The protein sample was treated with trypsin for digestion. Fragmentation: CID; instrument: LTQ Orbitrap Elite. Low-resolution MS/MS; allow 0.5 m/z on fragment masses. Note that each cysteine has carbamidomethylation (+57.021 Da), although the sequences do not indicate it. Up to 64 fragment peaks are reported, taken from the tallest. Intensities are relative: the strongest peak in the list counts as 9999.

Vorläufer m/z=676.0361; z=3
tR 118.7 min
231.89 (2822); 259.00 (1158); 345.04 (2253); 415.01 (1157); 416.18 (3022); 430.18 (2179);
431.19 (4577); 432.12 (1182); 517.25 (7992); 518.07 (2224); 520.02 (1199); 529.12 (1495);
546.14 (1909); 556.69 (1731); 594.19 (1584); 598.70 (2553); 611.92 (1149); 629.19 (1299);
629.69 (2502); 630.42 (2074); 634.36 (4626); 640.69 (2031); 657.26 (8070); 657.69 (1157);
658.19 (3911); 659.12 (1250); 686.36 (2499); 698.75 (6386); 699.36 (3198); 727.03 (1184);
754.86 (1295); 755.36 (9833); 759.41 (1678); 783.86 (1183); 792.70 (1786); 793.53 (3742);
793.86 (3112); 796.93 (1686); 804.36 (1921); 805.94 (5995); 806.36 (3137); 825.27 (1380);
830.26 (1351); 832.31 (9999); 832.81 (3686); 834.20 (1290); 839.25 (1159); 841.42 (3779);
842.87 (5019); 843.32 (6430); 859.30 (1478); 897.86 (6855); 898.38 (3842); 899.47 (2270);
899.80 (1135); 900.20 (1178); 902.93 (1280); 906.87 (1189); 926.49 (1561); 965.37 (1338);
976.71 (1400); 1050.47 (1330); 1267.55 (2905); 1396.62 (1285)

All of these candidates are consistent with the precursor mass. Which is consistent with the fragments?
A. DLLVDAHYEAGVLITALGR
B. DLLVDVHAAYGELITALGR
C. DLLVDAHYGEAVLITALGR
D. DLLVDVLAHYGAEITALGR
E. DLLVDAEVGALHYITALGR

It's D: DLLVDVLAHYGAEITALGR.

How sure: very strong
Peaks accounted for:
| m/z | ion |
|---|---|
| 755.36 | b14++ |
| 517.25 | y5+ |
| 897.86 | b17++ |
| 843.32 | y16++ |
| 698.75 | b13++ |
| 805.94 | b15++ |
| 634.36 | b12++ |
| 841.42 | b16++ |
| 793.53 | y15++ |
| 416.18 | y4+ |
| 1267.55 | b12+ |
| 231.89 | y2+ |
| 598.70 | b11++ |
| 629.69 | y12++ |
| 686.36 | y13++ |
| 345.04 | y3+ |
| 518.07 | y5+ iso1 |
| 630.42 | y6+ |
| 796.93 | b15-H2O++ |
| 759.41 | y7+ |
| 594.19 | y11++ |
| 926.49 | b18++ |
| 830.26 | y8+ |
| 1050.47 | y10+ |
| 1396.62 | b13+ |
| 727.03 | y14-H2O++ |
| 839.25 | b8+ |
| 899.80 | y17++ |